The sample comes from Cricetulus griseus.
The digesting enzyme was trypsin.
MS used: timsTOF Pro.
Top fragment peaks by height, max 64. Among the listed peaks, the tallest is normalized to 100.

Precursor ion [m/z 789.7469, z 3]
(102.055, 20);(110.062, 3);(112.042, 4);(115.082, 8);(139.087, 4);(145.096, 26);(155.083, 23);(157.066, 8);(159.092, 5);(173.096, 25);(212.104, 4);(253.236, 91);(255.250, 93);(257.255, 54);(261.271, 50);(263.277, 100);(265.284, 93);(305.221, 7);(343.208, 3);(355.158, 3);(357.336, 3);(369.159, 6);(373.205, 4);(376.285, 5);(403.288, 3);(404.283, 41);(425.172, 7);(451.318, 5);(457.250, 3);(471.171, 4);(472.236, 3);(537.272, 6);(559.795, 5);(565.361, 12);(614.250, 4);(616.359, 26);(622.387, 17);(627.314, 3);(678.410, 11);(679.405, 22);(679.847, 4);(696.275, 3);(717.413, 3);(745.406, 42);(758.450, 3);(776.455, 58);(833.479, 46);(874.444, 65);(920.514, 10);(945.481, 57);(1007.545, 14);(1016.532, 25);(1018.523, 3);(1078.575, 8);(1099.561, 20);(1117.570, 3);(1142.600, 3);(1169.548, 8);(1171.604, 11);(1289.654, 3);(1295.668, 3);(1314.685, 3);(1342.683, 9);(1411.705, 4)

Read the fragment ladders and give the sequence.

The neutral mass is 2366.219 Da for the 3+ precursor at m/z 789.7469.

y-ion series, C-terminus onward, starting at 19.018 (water plus a proton):
y1 451.318: +432.300 = K(+304.21)
y2 565.361: +114.043 = N
y3 622.387: +57.026 = G
y4 679.405: +57.018 = G
y5 776.455: +97.050 = P
y6 833.479: +57.024 = G
y7 920.514: +87.035 = S
y8 1007.545: +87.031 = S
y9 1078.575: +71.030 = A
Subtracting the last y ion from MH+: 1288.65 = a gap (residues unknown)

b ions in order from the N-terminus, measured from a proton (1.007):
b1 404.283: +403.276 = V with the terminal +304.21
b3 616.359: +212.076 = a gap, perhaps D + P
b4 745.406: +129.047 = E
b5 874.444: +129.038 = E
b6 945.481: +71.037 = A
b7 1016.532: +71.051 = A
b8 1117.570: +101.038 = T
b10 1289.654: +172.084 = a gap, perhaps A + T

That gives [TMTpro]-V<gap 212.076>EEAAT<gap 172.084>ASSGPGGNK[TMTpro]; these steps do not settle the rest.

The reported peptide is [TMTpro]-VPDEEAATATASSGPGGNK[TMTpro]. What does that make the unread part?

212.076 Da is PD, whose residues add up to 212.080.
172.084 Da is AT, whose residues add up to 172.085.
The peptide's calculated mass is 2366.221 Da.

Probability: 0.99
Matched peaks: imm E 102.055, internal GP 155.083, internal GPG 212.104, a_1 376.285, b_1 404.283, y_1 451.318, internal PDEE 471.171, y_2 565.361, b_3 616.359, y_3 622.387, y_4 679.405, a_4 717.413, b_4 745.406, y_5 776.455, y_6 833.479, b_5 874.444, y_7 920.514, b_6 945.481, y_8 1007.545, b_7 1016.532, y_9 1078.575, b_8-H2O 1099.561, b_8 1117.570, b_10 1289.654, b_11-H2O 1342.683